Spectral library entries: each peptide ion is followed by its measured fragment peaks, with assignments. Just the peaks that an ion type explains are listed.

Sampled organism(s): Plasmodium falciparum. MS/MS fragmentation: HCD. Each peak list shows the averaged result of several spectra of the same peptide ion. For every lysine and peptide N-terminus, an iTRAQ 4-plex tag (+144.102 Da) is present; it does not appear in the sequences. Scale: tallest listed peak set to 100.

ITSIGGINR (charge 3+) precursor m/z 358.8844
143.119/54 <internal IG-CO>
145.109/96 <whole tag>
157.109/4 <y_1-H2O+>
158.093/21 <y_1-NH3+>
171.114/9 <internal IG>
175.120/73 <y_1+>
201.628/5 <y_3++>
228.136/17 <internal IN>
230.200/25 <a_1+>
258.195/41 <b_1+>
272.137/72 <y_2-NH3+>
289.164/98 <y_2+>
341.233/16 <b_2-H2O+>
384.240/33 <y_3-H2O+>
385.222/4 <y_3-NH3+>
402.249/40 <y_3+>
418.282/17 <a_3+>
428.266/62 <b_3-H2O+>
442.245/4 <y_4-NH3+>
446.277/41 <b_3+>
459.271/29 <y_4+>
499.266/10 <y_5-NH3+>
516.293/100 <y_5+>
Confidence in the match: confident

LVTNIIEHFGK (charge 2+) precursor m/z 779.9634
110.071/21 <Imm-H>
145.109/34 <whole tag>
258.192/14 <b_1+>
291.215/100 <y_1+>
348.235/34 <y_2+>
440.298/18 <b_3-H2O+>
495.306/51 <y_3+>
554.342/12 <b_4-H2O+>
572.352/39 <b_4+>
632.361/41 <y_4+>
642.366/12 <y_10-H2O++>
685.435/20 <b_5+>
761.406/12 <y_5+>
874.488/21 <y_6+>
Confidence in the match: confident